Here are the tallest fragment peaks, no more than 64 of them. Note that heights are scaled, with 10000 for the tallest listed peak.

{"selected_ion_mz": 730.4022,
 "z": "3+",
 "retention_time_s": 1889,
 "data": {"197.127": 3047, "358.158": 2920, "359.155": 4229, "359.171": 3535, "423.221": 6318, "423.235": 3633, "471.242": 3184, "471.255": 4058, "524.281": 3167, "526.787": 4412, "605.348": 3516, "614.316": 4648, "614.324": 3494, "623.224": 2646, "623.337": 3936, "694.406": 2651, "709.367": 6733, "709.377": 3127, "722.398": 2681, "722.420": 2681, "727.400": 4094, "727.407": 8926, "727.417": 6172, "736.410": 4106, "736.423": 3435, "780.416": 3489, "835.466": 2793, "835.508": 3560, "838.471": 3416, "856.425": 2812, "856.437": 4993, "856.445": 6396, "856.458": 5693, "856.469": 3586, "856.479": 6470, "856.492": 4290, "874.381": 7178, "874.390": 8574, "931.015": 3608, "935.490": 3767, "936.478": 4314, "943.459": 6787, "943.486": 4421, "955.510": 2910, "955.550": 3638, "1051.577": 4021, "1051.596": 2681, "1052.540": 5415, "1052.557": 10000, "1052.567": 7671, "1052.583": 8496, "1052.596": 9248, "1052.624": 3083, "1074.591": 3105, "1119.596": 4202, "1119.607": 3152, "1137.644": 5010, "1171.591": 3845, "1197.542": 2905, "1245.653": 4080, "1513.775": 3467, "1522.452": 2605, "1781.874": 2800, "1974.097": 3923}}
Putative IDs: {"VPPEVTVLTNSPVELREPNV": "very high, 99%"}
Modified residues: none
Chemical formula: C97H161N25O32
Theoretical neutral mass: 2188.1739 Da
Bond coverage: 10 of 19
From protein: HLA class II histocompatibility antigen, DR alpha chain (HLA-DRA, P01903)
Location: 110-129
Identified fragments:
mz,ion
197.127,b2
423.221,b4
526.787,y9^2+
614.324,y5
623.337,b6
694.406,a7
722.398,b7
727.407,y6
856.458,y7
931.015,b17^2+
955.510,y8
1052.567,y9
1119.607,b11-18

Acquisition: Sample source (organism): Homo sapiens. Experimental condition: run type: fraction series; strain: IHW09013; material: HLA-homozygous B lymphoblastoid cells; medium: RPMI with 15% fetal bovine serum and sodium pyruvate; extract: HLA-DQ-bound peptides (SPVL3 antibody affinity eluate); fraction: RP-HPLC fraction 23. Protease treatment was omitted before the peptides were measured. The instrument in this experiment was TripleTOF 5600.